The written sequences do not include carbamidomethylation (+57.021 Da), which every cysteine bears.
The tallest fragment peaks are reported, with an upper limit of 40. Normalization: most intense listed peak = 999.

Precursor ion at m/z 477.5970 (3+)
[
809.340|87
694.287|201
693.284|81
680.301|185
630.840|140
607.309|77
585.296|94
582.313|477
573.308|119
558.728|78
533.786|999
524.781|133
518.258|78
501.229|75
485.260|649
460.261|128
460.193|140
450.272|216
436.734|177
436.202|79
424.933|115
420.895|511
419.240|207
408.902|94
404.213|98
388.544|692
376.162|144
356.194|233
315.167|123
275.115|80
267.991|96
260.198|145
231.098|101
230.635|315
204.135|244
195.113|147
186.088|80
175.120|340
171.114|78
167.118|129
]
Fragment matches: 167.118 = int PP-CO, 171.114 = b2, 175.120 = y1, 195.113 = int PP, 230.635 = y3²⁺, 388.544 = y10³⁺, 420.895 = y11³⁺, 436.734 = y7²⁺, 460.261 = y3, 485.260 = y8²⁺, 524.781 = y9-H2O²⁺, 533.786 = y9²⁺, 573.308 = y10-H2O²⁺, 582.313 = y10²⁺, 607.309 = int PPPVTD, 630.840 = y11²⁺
Candidate sequences:
  AVPPPPPVTDERR - almost certain
Calculated mass: 1429.7678 Da | Cleavages seen: 7 of 12 | From protein: NAD(P)-binding domain-containing protein (CHLRE_06g274650v5, A0A2K3DNJ3) | Residues: 586-598 | Protein's organism: Chlamydomonas reinhardtii | Residues the ladder does not order: A1-V2, P7-D10, E11-R12

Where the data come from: organism=Chlamydomonas reinhardtii. Protein cleavage by trypsin. MS/MS acquired on Orbitrap Exploris 480.